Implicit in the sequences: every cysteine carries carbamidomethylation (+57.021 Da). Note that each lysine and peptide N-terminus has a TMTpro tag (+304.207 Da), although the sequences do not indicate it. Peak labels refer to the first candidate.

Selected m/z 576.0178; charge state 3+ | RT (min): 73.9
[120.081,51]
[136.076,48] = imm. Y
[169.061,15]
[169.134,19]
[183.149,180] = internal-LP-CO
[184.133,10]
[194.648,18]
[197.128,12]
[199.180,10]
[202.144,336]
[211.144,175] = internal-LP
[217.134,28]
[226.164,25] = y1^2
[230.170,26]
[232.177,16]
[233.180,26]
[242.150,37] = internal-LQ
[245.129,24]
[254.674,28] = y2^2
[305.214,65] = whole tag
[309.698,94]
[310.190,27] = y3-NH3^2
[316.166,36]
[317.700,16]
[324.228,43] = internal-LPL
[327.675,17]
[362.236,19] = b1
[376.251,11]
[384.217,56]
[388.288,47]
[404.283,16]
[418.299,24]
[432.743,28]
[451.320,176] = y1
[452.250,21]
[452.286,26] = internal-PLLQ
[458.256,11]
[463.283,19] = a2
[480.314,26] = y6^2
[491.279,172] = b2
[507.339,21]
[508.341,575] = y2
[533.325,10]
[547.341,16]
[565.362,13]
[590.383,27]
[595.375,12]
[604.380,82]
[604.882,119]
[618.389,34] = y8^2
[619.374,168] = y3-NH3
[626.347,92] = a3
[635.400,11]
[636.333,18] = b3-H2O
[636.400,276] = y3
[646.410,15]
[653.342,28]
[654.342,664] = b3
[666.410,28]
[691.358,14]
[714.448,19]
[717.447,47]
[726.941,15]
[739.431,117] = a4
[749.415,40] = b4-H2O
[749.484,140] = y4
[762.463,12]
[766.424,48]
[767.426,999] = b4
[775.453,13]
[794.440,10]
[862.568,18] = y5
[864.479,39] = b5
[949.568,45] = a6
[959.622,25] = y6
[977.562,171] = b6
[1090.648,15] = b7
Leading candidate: GEYLPLLQGK
Probability: 0.99
Chemical formula: C68[13C]14H134N14[15N]4O21 | Calculated monoisotopic mass: 1725.0322 Da | Precursor error: -0.4 ppm | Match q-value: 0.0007 | Species: Mus musculus | Measured neutral mass: 1725.032 Da | Residues whose order the peaks leave open: none

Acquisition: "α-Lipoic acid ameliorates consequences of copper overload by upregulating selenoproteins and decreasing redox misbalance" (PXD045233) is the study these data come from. The sample comes from Mus musculus. Sample conditions: strain: 3T3-L1; material: preadipocytes; method: TMTpro labelling, no fractionation. The digesting enzyme was trypsin. Fragmentation = HCD.